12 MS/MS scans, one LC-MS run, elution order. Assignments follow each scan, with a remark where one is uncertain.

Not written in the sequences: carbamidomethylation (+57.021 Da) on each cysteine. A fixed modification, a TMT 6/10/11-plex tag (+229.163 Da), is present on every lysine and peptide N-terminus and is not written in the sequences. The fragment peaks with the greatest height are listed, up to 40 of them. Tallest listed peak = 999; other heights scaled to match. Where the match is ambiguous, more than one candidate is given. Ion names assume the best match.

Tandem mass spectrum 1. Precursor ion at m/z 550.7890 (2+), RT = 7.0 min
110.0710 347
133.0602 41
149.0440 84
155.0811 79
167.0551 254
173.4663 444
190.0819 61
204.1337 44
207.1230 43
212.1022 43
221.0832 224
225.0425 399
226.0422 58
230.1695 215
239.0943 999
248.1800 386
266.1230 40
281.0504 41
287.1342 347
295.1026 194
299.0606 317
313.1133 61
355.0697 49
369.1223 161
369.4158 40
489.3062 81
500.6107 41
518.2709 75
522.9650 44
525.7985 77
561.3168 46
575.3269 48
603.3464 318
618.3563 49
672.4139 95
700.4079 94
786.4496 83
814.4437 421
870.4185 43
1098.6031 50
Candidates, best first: not identified
Precursor neutral mass: 1099.563 Da

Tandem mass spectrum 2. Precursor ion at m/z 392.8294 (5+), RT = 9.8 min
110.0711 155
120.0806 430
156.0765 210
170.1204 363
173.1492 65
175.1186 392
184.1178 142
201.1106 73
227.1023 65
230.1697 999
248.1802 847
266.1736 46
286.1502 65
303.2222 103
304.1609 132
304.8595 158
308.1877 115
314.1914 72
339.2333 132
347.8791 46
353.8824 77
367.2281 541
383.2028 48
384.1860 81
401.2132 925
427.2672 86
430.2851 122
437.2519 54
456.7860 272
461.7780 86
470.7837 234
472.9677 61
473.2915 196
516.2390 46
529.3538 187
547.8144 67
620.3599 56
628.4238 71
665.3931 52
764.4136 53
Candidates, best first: no confident match
Precursor neutral mass: 1959.111 Da

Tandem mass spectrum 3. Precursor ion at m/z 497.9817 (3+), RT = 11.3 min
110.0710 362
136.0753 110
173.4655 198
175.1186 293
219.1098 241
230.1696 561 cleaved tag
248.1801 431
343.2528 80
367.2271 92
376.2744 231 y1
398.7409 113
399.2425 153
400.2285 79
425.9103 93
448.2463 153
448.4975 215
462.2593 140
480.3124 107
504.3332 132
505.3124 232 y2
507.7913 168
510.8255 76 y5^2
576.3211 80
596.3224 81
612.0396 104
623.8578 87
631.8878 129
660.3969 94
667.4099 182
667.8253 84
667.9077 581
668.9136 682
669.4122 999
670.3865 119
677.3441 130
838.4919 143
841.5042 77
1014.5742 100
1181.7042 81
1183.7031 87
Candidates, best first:
1. ELKGTEK: 60%
Precursor neutral mass: 1490.923 Da

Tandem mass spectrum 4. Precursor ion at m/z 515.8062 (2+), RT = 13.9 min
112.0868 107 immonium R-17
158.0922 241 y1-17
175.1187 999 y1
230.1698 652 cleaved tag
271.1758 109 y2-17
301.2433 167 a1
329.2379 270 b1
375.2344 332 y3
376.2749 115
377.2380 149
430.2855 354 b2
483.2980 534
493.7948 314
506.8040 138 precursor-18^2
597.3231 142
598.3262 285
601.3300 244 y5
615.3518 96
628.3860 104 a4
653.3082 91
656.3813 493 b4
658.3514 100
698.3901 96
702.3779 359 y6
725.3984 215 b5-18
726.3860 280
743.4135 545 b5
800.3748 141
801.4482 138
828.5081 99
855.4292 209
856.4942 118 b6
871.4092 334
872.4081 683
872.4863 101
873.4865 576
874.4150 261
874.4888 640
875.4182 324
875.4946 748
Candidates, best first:
1. VTPESLR: 80%
Precursor neutral mass: 1029.598 Da

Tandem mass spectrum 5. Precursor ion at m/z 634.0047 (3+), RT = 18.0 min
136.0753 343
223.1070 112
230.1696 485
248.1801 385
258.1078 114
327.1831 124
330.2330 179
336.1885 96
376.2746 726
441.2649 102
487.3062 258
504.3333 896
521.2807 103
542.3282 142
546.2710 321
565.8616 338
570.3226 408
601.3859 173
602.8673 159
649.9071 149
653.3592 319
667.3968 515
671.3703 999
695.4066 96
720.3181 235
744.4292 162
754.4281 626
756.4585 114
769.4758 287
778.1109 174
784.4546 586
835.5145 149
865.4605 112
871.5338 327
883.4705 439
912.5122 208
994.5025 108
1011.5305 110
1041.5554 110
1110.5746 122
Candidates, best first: unknown
Precursor neutral mass: 1898.992 Da

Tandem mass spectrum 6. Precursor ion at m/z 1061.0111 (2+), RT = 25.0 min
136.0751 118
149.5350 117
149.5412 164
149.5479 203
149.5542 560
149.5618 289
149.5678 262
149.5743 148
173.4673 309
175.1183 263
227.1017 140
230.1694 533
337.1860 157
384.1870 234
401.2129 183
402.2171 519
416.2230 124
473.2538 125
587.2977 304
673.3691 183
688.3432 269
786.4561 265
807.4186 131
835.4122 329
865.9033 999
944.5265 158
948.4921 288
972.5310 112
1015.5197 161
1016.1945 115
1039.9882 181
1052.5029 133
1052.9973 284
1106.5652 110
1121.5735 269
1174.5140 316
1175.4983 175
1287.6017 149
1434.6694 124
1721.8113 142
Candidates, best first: unassigned
Precursor neutral mass: 2120.008 Da

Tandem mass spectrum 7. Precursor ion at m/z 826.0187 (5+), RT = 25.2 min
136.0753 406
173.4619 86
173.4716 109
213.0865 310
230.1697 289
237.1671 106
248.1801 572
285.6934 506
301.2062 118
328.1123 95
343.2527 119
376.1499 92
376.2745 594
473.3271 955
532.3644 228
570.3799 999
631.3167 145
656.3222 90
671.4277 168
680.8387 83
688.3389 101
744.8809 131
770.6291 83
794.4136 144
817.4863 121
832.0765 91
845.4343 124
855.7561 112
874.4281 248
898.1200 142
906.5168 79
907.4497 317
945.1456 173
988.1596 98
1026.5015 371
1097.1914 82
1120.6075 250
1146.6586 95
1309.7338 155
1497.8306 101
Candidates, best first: unassigned
Precursor neutral mass: 4125.057 Da

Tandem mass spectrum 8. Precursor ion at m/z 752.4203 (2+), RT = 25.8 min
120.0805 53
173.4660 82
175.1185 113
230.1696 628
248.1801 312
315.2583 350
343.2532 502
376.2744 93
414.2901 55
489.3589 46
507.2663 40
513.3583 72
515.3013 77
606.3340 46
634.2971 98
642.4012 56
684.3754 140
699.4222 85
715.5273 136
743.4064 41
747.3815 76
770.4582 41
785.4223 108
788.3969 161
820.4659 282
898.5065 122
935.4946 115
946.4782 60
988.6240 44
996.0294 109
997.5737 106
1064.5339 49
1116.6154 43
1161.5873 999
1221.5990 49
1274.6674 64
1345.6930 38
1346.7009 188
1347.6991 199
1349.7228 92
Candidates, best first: unassigned
Precursor neutral mass: 1502.826 Da

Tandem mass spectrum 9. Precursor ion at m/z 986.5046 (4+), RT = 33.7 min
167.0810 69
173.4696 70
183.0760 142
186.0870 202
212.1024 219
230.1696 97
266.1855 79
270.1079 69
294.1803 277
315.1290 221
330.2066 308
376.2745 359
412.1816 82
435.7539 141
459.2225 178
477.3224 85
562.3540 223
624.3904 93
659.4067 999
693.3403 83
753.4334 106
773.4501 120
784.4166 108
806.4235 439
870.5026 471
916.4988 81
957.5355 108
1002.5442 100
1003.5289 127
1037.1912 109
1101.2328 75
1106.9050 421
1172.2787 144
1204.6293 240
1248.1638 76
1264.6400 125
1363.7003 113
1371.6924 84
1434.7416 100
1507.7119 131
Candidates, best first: none found
Precursor neutral mass: 3941.989 Da

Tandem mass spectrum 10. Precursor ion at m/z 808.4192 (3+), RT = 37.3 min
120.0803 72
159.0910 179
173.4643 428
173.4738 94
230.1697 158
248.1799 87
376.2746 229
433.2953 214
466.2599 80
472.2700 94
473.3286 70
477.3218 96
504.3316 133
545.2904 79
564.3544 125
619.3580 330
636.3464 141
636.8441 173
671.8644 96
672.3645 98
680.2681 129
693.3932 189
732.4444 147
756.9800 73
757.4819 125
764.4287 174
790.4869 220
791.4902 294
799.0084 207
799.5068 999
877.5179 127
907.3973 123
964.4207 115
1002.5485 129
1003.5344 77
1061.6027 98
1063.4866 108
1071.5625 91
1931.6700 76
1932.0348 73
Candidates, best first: unassigned
Precursor neutral mass: 2422.236 Da

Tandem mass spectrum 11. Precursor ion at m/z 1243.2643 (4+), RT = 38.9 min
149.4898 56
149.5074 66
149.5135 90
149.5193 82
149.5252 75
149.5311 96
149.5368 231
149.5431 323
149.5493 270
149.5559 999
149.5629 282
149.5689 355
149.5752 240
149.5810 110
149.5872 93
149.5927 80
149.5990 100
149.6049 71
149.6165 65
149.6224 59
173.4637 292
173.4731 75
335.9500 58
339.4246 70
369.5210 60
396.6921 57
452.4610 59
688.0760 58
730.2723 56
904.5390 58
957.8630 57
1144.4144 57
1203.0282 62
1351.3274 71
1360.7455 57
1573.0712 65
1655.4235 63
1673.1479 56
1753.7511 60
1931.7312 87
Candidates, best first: unknown
Precursor neutral mass: 4969.028 Da

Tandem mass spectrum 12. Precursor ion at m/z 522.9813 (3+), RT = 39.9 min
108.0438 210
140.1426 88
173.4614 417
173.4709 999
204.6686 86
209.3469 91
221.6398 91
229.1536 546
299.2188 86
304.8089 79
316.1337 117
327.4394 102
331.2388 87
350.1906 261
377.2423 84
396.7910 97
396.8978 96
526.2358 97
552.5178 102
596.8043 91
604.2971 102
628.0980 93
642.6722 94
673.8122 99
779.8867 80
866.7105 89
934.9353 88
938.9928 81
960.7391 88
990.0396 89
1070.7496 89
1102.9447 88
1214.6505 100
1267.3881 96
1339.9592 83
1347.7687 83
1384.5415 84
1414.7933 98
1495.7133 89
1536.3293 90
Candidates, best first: not identified
Precursor neutral mass: 1565.922 Da

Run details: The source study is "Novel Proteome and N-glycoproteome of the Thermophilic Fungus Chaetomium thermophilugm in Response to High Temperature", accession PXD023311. Species: Thermochaetoides thermophila. Protein digestion was performed with trypsin. Measured on Q Exactive Plus (HCD).